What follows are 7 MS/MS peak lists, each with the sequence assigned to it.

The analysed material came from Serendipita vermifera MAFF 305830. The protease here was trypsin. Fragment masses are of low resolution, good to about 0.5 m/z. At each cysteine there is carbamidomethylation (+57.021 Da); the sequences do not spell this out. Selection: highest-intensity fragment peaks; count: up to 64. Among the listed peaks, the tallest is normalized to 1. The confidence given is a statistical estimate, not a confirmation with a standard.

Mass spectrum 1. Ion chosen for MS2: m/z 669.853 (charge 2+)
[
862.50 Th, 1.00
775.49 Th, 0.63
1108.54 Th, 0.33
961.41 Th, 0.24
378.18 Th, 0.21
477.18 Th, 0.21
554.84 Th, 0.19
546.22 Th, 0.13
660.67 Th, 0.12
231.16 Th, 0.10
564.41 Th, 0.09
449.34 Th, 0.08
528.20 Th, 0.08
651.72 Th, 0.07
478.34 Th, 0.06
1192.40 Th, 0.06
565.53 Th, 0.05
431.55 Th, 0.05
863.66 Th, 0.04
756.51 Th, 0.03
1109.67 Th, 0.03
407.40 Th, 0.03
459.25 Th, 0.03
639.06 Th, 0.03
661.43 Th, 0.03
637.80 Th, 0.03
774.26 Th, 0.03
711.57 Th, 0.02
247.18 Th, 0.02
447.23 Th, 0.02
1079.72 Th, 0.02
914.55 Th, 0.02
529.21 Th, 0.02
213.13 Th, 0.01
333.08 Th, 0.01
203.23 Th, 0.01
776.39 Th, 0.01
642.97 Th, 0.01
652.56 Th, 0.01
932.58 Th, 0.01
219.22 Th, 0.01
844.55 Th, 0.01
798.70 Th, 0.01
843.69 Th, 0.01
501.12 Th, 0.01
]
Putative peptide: TEFVSPLSAM[+15.9949]IK, 99%
Chemical formula: C60H99N13O19S
Monoisotopic mass: 1337.6901 Da
Share of listed intensity explained: 85%
Fragment ions: b2 at 231.16, b3 at 378.18, y3 at 407.40, a4 at 449.34, b4-H2O at 459.25, b4 at 477.18, b5-H2O at 546.22, y10^2+ at 554.84, b5 at 564.41, prec-H2O^2+ at 660.67, b7-H2O at 756.51, b7 at 774.26, y7 at 775.49, y7 iso1 at 776.39, y8 at 862.50, y8 iso1 at 863.66, y9 at 961.41, y10 at 1108.54, y10 iso1 at 1109.67, b11 at 1192.40

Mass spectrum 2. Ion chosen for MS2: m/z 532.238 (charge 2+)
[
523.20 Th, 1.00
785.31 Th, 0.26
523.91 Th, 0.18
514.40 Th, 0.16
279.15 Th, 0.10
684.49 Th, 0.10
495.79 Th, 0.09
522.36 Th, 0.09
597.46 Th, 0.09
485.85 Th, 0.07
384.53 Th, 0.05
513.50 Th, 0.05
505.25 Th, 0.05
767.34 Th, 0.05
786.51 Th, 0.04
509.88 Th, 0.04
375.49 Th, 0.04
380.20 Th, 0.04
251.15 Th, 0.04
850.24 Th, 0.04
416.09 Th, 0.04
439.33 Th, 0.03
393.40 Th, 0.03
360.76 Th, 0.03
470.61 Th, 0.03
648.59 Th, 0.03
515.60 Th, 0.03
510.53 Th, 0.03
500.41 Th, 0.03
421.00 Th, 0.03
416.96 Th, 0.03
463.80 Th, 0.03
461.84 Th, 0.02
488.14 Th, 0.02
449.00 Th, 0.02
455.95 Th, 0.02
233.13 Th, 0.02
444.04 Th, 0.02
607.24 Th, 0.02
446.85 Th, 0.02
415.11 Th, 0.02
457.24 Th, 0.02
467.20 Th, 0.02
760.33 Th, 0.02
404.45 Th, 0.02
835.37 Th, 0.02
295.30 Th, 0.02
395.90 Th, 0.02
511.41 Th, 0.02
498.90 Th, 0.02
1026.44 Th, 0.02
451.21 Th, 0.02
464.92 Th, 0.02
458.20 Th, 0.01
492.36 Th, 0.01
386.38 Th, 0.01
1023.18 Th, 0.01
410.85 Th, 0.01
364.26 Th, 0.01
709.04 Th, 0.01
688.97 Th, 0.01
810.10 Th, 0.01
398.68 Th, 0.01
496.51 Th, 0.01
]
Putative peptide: YDTSSATYR, 98%
Chemical formula: C45H66N12O18
Monoisotopic mass: 1062.4618 Da
Share of listed intensity explained: 52%
Fragment ions: a2 at 251.15, b2 at 279.15, b3 at 380.20, y7^2+ at 393.40, y3 at 439.33, prec-H2O^2+ at 523.20, y5 at 597.46, b6-H2O at 607.24, y6 at 684.49, y7-H2O at 767.34, y7 at 785.31, y7 iso1 at 786.51

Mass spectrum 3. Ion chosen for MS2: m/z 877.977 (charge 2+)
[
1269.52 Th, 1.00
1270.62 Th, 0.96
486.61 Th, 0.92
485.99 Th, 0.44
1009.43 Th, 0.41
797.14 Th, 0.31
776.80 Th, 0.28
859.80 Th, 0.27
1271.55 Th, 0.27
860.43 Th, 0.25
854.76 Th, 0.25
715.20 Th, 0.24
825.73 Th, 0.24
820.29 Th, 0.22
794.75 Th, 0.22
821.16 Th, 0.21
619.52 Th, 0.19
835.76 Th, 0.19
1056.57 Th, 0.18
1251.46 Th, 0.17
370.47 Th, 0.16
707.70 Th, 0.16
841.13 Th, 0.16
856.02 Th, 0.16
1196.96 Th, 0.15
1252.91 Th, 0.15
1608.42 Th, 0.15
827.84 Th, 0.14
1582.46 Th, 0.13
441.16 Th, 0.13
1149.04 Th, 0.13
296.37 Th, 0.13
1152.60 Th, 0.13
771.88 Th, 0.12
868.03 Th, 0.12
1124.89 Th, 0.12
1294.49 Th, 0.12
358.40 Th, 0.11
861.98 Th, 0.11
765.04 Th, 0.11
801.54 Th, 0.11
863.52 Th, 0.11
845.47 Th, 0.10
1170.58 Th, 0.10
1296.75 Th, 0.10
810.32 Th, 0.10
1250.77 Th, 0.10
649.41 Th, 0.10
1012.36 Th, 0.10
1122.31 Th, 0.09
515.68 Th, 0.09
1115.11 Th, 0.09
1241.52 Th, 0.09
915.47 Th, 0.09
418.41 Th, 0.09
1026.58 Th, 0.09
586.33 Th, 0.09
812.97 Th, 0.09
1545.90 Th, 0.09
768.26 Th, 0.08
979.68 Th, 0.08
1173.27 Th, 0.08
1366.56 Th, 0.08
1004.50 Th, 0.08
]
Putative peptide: VAQSLVELESNVPELK, 90%
Chemical formula: C77H131N19O27
Monoisotopic mass: 1753.9462 Da
Share of listed intensity explained: 30%
Fragment ions: y4 at 486.61, y8 at 915.47, b10 at 1056.57, b11-H2O at 1152.60, b11 at 1170.58, b12-H2O at 1251.46, b12 at 1269.52, b12 iso1 at 1270.62, b13 at 1366.56

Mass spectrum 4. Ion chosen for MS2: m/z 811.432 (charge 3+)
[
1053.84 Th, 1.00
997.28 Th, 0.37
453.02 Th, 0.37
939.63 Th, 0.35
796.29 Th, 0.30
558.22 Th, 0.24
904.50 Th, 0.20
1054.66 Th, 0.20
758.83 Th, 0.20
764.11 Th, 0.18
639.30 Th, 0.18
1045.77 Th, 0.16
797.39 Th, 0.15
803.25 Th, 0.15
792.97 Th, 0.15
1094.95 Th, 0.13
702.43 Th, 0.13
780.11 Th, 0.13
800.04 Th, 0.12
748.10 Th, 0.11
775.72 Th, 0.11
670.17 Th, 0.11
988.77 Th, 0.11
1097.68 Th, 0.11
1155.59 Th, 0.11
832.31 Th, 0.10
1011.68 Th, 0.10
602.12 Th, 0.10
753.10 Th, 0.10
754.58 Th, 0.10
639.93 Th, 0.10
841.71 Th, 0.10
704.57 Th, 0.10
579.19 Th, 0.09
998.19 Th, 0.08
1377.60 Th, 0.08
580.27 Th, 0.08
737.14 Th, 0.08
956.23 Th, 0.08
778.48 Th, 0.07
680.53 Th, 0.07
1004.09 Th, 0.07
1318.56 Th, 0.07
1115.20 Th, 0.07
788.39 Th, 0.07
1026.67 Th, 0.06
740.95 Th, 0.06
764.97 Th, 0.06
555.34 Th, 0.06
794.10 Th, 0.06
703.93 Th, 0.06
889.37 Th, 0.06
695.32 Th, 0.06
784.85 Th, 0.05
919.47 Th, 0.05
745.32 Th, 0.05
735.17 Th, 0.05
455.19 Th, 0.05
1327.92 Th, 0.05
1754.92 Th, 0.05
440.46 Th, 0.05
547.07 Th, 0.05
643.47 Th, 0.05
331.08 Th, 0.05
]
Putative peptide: AAAILDTNANAEYPLPEVPHAVR, 99%
Chemical formula: C108H170N30O34
Monoisotopic mass: 2431.2496 Da
Share of listed intensity explained: 49%
Fragment ions: b5 at 440.46, y8^2+ at 453.02, b6 at 555.34, y10^2+ at 558.22, y5 at 579.19, y11^2+ at 639.30, y12^2+ at 703.93, y21^3+ at 764.11, y14^2+ at 796.29, y15^2+ at 832.31, y8 at 904.50, y17^2+ at 939.63, y18^2+ at 997.28, b11 at 1026.67, y19^2+ at 1053.84, y10-NH3 at 1097.68, b12 at 1155.59, b13 at 1318.56, b17 at 1754.92

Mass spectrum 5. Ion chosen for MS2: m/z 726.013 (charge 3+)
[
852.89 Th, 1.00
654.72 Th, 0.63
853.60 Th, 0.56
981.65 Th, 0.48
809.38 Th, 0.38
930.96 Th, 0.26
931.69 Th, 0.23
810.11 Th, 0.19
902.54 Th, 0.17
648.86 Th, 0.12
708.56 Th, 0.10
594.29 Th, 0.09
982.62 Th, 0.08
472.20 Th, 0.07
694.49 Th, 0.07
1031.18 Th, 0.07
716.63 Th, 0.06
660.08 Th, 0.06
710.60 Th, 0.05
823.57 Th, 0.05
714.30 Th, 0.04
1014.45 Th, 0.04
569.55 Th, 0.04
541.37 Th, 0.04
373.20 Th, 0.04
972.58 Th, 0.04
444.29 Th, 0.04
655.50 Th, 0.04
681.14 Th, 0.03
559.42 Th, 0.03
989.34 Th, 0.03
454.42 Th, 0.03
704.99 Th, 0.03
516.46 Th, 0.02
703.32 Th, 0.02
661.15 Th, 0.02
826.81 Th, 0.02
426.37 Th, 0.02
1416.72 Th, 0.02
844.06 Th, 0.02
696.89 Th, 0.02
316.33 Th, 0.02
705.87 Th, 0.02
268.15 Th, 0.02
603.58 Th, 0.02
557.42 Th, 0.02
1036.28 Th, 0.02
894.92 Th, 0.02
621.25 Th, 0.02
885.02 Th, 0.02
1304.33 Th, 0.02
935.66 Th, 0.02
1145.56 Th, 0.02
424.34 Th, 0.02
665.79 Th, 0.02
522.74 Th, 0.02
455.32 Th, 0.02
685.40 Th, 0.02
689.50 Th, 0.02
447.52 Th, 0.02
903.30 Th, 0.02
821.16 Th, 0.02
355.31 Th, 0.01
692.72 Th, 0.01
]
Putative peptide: DVTGVSPTTMRPPFGDIDDR, 90%
Chemical formula: C92H146N26O33S
Monoisotopic mass: 2175.0266 Da
Share of listed intensity explained: 64%
Fragment ions: b4 at 373.20, a5 at 444.29, b5 at 472.20, y9^2+ at 516.46, b6-H2O at 541.37, b6 at 559.42, y10^2+ at 594.29, y18-H2O^3+ at 648.86, y18^3+ at 654.72, y11^2+ at 660.08, y12^2+ at 710.60, y14^2+ at 809.38, y15-H2O^2+ at 844.06, y15^2+ at 852.89, y16^2+ at 902.54, y17^2+ at 930.96, y18-H2O^2+ at 972.58, y18^2+ at 981.65, b10 at 989.34, y9-NH3 at 1014.45, y19^2+ at 1031.18, b11 at 1145.56

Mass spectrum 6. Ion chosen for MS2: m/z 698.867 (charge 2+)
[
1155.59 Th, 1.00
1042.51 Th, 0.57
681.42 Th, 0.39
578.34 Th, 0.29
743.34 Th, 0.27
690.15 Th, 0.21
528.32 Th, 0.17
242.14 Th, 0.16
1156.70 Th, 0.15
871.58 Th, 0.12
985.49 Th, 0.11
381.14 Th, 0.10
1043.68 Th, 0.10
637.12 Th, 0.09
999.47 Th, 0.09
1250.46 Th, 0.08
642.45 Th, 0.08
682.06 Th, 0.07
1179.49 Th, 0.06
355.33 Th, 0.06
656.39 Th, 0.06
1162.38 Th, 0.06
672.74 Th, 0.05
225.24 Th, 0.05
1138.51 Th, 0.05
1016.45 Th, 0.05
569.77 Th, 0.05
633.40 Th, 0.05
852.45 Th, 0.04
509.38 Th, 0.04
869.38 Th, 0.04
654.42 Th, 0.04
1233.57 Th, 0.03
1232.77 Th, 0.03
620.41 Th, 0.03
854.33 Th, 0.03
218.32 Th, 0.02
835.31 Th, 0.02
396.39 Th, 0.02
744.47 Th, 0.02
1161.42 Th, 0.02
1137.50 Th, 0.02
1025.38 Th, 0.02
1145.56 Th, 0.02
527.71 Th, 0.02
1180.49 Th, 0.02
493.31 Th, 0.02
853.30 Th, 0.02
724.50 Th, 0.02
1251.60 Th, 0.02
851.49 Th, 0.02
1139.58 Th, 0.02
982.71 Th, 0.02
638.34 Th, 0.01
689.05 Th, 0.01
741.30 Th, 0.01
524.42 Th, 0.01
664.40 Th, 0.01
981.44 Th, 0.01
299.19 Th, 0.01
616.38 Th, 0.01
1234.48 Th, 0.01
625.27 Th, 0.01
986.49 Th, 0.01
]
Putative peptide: LQLGNQSQFYAK, 99%
Chemical formula: C63H97N17O19
Monoisotopic mass: 1395.7147 Da
Share of listed intensity explained: 81%
Fragment ions: y2 at 218.32, b2-NH3 at 225.24, b2 at 242.14, b3 at 355.33, y3 at 381.14, b5-NH3 at 509.38, y4 at 528.32, y10^2+ at 578.34, y11-H2O^2+ at 633.40, y11^2+ at 642.45, b6 at 654.42, y5 at 656.39, prec-H2O^2+ at 690.15, y6 at 743.34, y6 iso1 at 744.47, b8-H2O at 851.49, b8-NH3 at 852.45, b8-NH3 iso1 at 853.30, y7-NH3 at 854.33, b8 at 869.38, y7 at 871.58, y8 at 985.49, y8 iso1 at 986.49, b9-NH3 at 999.47, b9 at 1016.45, y9-NH3 at 1025.38, y9 at 1042.51, y9 iso1 at 1043.68, y10-H2O at 1137.50, y10-NH3 at 1138.51, y10-NH3 iso1 at 1139.58, y10 at 1155.59, y10 iso1 at 1156.70, b10 at 1179.49, b10 iso1 at 1180.49, b11-NH3 at 1233.57, b11-NH3 iso1 at 1234.48, b11 at 1250.46, b11 iso1 at 1251.60

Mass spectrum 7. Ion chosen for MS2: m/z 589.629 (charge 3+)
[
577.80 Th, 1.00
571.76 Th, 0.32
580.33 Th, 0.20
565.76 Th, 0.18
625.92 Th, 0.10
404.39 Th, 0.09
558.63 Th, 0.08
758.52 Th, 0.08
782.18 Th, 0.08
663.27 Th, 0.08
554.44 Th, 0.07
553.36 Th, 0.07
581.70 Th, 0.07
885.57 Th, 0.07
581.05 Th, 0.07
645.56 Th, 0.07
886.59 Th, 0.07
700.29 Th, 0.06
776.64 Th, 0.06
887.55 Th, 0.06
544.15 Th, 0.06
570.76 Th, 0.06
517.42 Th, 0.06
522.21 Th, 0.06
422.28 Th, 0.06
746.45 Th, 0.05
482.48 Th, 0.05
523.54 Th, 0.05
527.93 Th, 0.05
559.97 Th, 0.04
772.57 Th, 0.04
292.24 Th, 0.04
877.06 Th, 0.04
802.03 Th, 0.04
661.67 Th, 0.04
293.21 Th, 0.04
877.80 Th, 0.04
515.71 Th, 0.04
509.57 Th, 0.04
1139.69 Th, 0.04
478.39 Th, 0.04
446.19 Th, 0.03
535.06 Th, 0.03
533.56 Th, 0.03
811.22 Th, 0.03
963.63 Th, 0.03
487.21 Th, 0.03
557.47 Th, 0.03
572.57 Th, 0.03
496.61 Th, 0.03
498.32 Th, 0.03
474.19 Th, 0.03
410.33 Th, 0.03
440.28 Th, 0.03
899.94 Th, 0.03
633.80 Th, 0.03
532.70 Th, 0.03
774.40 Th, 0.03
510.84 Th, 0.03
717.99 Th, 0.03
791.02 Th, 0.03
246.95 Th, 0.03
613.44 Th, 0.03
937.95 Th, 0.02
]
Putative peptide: VSTSAAAGGSTTLNDTWK, 90%
Chemical formula: C74H119N21O29
Monoisotopic mass: 1765.8483 Da
Share of listed intensity explained: 9%
Fragment ions: b6 at 517.42, y9^2+ at 533.56, y12^2+ at 625.92, y13^2+ at 661.67, y6-H2O at 758.52, y6 at 776.64, y16^2+ at 791.02